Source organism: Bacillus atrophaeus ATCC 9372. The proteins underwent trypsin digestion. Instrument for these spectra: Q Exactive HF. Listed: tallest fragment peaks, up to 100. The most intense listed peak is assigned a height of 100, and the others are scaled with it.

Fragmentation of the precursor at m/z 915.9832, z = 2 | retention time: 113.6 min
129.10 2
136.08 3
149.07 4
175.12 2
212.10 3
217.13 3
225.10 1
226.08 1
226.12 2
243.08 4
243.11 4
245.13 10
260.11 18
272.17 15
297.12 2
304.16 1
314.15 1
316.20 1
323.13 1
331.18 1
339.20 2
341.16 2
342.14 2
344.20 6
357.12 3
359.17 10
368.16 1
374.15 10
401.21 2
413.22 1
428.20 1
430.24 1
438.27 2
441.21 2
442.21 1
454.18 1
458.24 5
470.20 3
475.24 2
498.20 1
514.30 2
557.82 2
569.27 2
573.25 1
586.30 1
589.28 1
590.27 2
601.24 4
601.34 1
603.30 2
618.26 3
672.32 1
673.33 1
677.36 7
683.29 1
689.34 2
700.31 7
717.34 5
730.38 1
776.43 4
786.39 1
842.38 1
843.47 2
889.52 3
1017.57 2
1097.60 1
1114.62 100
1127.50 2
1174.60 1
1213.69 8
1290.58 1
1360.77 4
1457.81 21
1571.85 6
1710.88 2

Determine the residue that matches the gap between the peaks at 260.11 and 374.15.
The spacing comes out at 114.04. That corresponds to asparagine (N), residue mass 114.04.

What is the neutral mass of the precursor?
The m/z less the proton mass (1.00728), all multiplied by 2, is 1829.952 Da.

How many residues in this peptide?
Its length is 15 residues.

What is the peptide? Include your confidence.
MQNPFVPQLVYIEPR [near certain]

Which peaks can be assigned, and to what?
mz,ion
136.08,imm. Y
175.12,y1
212.10,int NP
217.13,int PF-28
226.12,int PQ
243.08,b2-17
243.11,int QN
245.13,int PF
260.11,b2
272.17,y2
339.20,int PQL
344.20,int PFV
357.12,b3-17
359.17,int NPF
374.15,b3
401.21,y3
438.27,int VPQL
454.18,b4-17
458.24,int NPFV
514.30,y4
557.82,y9^2
590.27,a5
601.24,b5-17
601.34,int PQLVY
618.26,b5
677.36,y5
689.34,a6
700.31,b6-17
717.34,b6
776.43,y6
889.52,y7
1017.57,y8
1097.60,y9-17
1114.62,y9
1213.69,y10
1360.77,y11
1457.81,y12
1571.85,y13